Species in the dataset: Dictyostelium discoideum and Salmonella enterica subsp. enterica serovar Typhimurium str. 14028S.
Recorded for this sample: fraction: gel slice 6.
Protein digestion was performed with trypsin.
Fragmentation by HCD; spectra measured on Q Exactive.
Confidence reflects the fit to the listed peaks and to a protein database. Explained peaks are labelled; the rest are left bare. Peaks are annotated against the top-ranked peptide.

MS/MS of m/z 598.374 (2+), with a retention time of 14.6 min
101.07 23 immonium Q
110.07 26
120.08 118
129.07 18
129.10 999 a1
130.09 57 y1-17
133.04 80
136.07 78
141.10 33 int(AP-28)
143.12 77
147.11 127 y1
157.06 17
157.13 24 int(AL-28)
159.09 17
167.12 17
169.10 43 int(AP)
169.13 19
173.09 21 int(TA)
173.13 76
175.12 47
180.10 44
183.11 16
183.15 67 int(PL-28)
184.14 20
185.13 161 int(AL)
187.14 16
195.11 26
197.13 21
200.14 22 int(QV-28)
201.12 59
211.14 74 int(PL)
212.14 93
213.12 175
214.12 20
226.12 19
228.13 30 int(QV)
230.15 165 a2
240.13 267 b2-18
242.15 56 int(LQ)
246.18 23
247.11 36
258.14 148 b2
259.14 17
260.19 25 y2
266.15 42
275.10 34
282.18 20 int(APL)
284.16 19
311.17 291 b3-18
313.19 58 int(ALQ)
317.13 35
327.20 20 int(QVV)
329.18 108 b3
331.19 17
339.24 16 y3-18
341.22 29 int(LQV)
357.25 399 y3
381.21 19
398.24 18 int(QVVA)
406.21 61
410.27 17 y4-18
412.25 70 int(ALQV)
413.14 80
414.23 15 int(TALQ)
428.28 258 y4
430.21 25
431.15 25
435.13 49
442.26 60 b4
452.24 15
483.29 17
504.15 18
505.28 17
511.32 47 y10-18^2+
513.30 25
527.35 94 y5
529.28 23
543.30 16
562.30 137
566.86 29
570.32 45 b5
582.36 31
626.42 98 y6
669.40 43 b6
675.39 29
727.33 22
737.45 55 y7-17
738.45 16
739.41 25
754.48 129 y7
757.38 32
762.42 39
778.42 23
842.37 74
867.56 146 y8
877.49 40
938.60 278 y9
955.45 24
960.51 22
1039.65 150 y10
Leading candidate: (+57.02)-VTALQVVAPLK
Reliability: highly likely, 85%
Monoisotopic mass: 1194.7336 Da
Backbone bonds with an ion: 10 of 10
Protein: Major vault protein alpha (mvpA, P34118)
Position in protein: 109-119
Species: Dictyostelium discoideum
Observed mass: 1194.733 Da